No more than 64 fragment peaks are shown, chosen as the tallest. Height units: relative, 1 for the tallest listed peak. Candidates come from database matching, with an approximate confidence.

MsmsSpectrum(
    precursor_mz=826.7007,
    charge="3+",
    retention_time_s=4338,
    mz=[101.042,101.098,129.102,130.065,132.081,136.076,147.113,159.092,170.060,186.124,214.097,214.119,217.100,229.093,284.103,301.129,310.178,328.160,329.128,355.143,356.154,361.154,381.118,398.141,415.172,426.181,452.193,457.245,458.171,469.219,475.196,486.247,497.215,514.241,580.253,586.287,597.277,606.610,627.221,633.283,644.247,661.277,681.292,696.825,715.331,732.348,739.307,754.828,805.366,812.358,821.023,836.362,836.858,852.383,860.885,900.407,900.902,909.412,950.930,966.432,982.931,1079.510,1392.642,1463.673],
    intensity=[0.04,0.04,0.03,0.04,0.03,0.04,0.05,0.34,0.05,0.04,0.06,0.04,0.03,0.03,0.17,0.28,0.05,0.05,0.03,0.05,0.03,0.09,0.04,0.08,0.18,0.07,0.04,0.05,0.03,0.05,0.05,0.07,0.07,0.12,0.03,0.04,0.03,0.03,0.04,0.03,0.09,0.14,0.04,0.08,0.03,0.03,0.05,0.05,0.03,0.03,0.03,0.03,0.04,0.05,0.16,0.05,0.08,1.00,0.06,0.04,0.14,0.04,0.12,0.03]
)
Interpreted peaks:
| m/z | ion |
|---|---|
| 147.113 | y1 |
| 310.178 | y2 |
| 457.245 | y3 |
| 586.287 | y4 |
| 715.331 | y5 |
| 852.383 | y6 |
| 966.432 | y7 |
| 1079.510 | y8 |
| 1392.642 | y11 |
| 696.825 | y11++ |
| 1463.673 | y12 |
| 732.348 | y12++ |
| 812.358 | y13++ |
| 860.885 | y14++ |
| 909.412 | y15++ |
| 982.931 | y16++ |
| 301.129 | b2 |
| 415.172 | b3 |
| 514.241 | b4 |
| 661.277 | b5 |
| 129.102 | y1-H2O |
| 900.407 | y15-H2O++ |
| 900.902 | y15-NH3++ |
| 950.930 | y16-CH4SO++ |
| 284.103 | b2-NH3 |
| 497.215 | b4-NH3 |
| 597.277 | b5-CH4SO |
| 644.247 | b5-NH3 |
| 486.247 | a4 |
| 633.283 | a5 |
| 805.366 | parent-CH4SO+++ |
| 821.023 | parent-NH3+++ |
| 186.124 | internal-NV-CO |
| 214.119 | internal-NV |
| 229.093 | internal-NN |
| 328.160 | internal-NNV |
| 329.128 | internal-PC[Carbamidomethyl]A |
| 355.143 | internal-PPC[Carbamidomethyl] |
| 361.154 | internal-NVM[Oxidation] |
| 426.181 | internal-PPC[Carbamidomethyl]A |
| 475.196 | internal-NNVM[Oxidation] |
| 136.076 | Y immonium |
| 159.092 | W immonium |
First choice: WNNVM[Oxidation]PPC[Carbamidomethyl]APTDLNHEEFYK
Match confidence: 99%
Molecular formula: C110H156N28O34S2 | Calculated mass: 2477.0780 Da | Error: +0.9 ppm | Backbone bonds with an ion: 16 of 19 | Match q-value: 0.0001 | Stretches of unproven order: W1-N2, P10-D12

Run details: The sample was prepared from Arabidopsis thaliana. Atlas of the proteome and phosphoproteome of 30 tissues of Arabidopsis thaliana Col-0, with protein complex profiling by size-exclusion chromatography in leaf, flower and root, and a seed protein chase experiment with cycloheximide or MG132 over 8 to 24 h. Each sample was deeply fractionated offline, so runs are fractions of samples. Recorded for this sample: strain: Columbia-0; genotype: wild type. Peptides were produced with trypsin as the protease. Acquired on Q Exactive HF with HCD.